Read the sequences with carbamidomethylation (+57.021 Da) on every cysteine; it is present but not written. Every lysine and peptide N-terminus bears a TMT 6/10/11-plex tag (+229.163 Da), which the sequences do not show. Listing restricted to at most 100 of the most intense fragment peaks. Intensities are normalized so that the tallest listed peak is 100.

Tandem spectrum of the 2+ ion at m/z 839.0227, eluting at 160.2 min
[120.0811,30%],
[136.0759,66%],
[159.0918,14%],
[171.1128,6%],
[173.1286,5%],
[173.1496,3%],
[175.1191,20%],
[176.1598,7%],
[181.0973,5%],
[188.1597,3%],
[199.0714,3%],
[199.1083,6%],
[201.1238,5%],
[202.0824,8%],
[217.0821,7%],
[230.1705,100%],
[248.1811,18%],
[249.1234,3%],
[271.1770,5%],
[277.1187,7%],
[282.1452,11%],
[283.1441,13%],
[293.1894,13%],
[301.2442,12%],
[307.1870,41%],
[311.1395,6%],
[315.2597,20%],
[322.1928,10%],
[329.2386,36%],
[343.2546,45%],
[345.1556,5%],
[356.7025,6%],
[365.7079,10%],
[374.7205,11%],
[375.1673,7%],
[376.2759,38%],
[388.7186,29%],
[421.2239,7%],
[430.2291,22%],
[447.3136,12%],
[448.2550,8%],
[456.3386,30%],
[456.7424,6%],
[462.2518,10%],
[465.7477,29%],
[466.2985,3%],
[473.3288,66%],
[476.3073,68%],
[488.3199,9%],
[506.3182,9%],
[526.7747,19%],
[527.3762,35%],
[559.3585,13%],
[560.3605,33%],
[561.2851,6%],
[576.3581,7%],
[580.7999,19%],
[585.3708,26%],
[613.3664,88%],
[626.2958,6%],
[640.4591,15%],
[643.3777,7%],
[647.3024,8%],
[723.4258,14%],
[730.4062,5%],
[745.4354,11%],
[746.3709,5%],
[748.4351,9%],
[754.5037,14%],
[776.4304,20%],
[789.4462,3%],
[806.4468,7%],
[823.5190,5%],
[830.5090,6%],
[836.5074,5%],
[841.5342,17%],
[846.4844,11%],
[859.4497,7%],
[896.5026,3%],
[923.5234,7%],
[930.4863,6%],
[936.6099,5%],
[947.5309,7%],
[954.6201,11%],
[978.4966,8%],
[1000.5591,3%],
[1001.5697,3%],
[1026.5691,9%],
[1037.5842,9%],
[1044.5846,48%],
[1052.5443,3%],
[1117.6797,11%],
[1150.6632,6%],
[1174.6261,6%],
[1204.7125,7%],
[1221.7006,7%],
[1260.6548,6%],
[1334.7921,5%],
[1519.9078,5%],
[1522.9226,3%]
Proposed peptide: LLALNSLYSPK
Match confidence: very strong, 99%
Also possible: none found
Modified residues: only the fixed ones; Theoretical neutral mass: 1676.0278 Da; Explained intensity: 38%; Source protein: DNA-dependent protein kinase catalytic subunit (PRKDC, P78527); Protein's organism: Homo sapiens; Precursor neutral mass: 1676.031 Da
Identified fragments: Imm-Y = 136.08 | intact tag = 230.17 | a1 = 315.26 | b1 = 343.25 | y1 = 376.28 | b2 = 456.34 | y2 = 473.33 | b3 = 527.38 | y3 = 560.36 | b4 = 640.46 | y4 = 723.43 | b5 = 754.50 | b6-H2O = 823.52 | precursor-NH3^2+ = 830.51 | y5 = 836.51 | b6 = 841.53 | b7-H2O = 936.61 | b7 = 954.62 | y7 = 1037.58 | b8 = 1117.68 | y8 = 1150.66 | b9 = 1204.71 | y9 = 1221.70 | y10 = 1334.79

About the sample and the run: This sample is of Homo sapiens origin. The sample: material: lung tissue; clinical group: never-smoker lung adenocarcinoma without EGFR or ALK alteration; extract: tryptic peptides, high-pH reversed-phase fraction, global proteome; fraction: 10. The proteins had been digested by trypsin. Spectra from Q Exactive, fragmentation method HCD.